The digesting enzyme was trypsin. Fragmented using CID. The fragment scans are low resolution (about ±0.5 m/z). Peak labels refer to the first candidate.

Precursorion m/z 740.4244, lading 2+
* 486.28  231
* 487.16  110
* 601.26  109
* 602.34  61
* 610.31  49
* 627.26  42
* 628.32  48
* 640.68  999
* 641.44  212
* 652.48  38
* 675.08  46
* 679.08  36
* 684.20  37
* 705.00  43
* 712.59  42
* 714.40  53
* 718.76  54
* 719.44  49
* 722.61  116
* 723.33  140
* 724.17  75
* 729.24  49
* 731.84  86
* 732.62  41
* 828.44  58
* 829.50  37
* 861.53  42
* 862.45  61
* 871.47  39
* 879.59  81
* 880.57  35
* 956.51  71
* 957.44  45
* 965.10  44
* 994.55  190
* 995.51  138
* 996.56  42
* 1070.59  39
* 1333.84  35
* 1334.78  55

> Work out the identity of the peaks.
486.28	y4
601.26	y5
714.40	y6
828.44	y7
956.51	y8
640.68	y11^2
652.48	b6
879.59	b8
994.55	b9
1333.84	b12
861.53	b8-H2O
862.45	b8-NH3
829.50	y7 13C
880.57	b8 13C
957.44	y8 13C
995.51	b9 13C

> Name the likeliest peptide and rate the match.
1. SLPLLQNLDPELK (99%)

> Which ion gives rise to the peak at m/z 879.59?
At m/z 879.59: b8, corresponding to the first 8 residues (SLPLLQNL), charge 1+.

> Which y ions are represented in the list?
y4, y5, y6, y7, y8 and y11.

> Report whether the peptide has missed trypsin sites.
The peptide contains none.

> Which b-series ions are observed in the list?
b6, b8, b9 and b12.